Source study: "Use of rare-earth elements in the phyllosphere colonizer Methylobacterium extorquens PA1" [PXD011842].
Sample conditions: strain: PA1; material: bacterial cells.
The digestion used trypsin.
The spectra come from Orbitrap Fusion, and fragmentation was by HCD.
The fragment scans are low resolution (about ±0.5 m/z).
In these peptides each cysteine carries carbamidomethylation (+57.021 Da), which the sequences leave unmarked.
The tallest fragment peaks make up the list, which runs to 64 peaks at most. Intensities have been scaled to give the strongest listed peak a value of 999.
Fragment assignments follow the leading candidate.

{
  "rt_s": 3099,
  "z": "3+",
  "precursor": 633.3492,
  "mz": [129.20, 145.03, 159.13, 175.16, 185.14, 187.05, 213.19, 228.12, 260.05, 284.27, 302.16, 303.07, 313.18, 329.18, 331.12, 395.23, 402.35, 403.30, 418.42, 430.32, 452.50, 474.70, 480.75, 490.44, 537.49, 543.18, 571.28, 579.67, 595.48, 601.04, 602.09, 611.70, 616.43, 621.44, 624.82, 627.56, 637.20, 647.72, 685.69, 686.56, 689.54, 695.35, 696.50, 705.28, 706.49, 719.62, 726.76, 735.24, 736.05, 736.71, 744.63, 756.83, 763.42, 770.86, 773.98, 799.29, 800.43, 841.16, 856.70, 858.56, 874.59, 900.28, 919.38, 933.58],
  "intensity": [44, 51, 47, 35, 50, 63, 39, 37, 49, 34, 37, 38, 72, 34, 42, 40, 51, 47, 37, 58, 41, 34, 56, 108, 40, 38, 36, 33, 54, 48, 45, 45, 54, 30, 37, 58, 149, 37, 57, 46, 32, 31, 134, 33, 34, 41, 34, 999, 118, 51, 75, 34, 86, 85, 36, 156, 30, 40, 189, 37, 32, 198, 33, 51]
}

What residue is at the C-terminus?
It is arginine (R).

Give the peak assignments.
ion	m/z
y14++	735.24
y18++	900.28
y17++	856.70
y16++	799.29
y12++	637.20
y14+++	490.44
y15++	770.86
b2+	187.05
b5+	430.32
a2+	159.13
b3+	302.16
y1+	175.16
y6+	706.49
y8+	874.59

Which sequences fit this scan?
* VSDGAPVGGQRPAATVLFR	0.99

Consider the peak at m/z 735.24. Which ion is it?
Ion: y14++. m/z: 735.24. Corresponds to the last 14 residues (PVGGQRPAATVLFR), charge 2+.

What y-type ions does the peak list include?
y1, y6, y8, y12, y14, y15, y16, y17 and y18.

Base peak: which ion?
The ion at m/z 735.24 is y14++, corresponding to the last 14 residues (PVGGQRPAATVLFR), charge 2+.